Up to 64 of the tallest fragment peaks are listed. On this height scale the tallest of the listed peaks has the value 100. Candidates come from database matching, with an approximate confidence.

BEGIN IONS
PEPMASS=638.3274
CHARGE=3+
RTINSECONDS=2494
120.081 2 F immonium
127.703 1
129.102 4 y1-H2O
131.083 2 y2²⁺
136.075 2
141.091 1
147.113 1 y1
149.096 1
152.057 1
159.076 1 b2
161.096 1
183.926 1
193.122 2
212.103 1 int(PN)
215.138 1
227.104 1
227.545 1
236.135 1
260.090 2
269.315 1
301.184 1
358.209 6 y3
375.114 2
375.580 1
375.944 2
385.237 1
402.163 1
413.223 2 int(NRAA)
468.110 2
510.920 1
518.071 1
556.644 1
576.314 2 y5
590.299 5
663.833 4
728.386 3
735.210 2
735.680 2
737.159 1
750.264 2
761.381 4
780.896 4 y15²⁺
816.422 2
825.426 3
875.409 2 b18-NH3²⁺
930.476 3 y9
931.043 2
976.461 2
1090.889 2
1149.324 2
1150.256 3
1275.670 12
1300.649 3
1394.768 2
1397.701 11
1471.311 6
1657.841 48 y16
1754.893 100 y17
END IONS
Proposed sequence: GTPPAFNRAAPGAEFAPNK
P(correct): 0.90
PTMs: none; Intensity explained: 63%; Backbone bonds with an ion: 8 of 18; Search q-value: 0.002; Protein match: Non-POU domain-containing octamer-binding protein (NONO, Q15233); Position in protein: 449-467

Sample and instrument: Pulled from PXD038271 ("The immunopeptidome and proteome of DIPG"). The origin of the sample is Homo sapiens. Immunopeptidomics of patient-derived diffuse intrinsic pontine glioma (DIPG) cell lines to find HLA class I-presented peptide targets for immunotherapy. Four HLA-A*02:01-positive cell lines were lysed and HLA complexes captured sequentially, first with the anti-HLA-A2 antibody BB7.2, then with the pan class I antibody W6/32, giving one run per antibody per line. The workflow contained no protease digestion step.